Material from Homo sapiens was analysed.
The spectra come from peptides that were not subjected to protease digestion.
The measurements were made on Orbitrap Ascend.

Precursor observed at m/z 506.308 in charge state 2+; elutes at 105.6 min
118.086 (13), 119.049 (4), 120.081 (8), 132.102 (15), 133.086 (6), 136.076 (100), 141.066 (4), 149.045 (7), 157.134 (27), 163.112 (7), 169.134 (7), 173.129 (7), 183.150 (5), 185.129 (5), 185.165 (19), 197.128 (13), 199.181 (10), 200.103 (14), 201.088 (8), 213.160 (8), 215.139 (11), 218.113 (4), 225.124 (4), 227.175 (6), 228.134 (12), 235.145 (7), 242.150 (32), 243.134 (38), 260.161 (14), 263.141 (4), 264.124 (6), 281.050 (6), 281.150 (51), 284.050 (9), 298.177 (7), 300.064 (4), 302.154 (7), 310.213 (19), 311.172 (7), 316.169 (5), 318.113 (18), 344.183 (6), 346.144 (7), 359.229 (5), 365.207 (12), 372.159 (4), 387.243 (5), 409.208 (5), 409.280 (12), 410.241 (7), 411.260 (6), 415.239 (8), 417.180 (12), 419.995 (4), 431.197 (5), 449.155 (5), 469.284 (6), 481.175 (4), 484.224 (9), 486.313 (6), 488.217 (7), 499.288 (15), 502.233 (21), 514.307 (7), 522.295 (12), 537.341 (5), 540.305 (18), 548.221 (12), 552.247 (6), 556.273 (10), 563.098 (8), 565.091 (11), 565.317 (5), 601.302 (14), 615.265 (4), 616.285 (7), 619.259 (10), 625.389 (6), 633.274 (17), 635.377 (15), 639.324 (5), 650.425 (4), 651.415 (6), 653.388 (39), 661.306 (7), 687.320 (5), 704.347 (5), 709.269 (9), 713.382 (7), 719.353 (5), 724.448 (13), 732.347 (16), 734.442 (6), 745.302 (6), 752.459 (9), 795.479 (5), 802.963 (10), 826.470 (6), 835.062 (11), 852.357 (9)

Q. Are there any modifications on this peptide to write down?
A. No, none to report.

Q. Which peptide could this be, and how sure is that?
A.
1) IETPVLVQL (99%)

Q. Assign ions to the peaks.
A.
ion	m/z
b6	653.39
b2	243.13
y2-H2O	242.15
b5	540.31
b6-H2O	635.38
y1	132.10
y2	260.16
b5-H2O	522.30
a2	215.14
b7	752.46
b3	344.18
a6	625.39
y6-NH3	651.42
b7-H2O	734.44
y3	359.23
b2-H2O	225.12
Probably mixed in: ALMADMVYV [z=2] - y1 118.09, b2 185.13, y2 281.15, b3 316.17, b5 502.23, b6 633.27, b7 732.35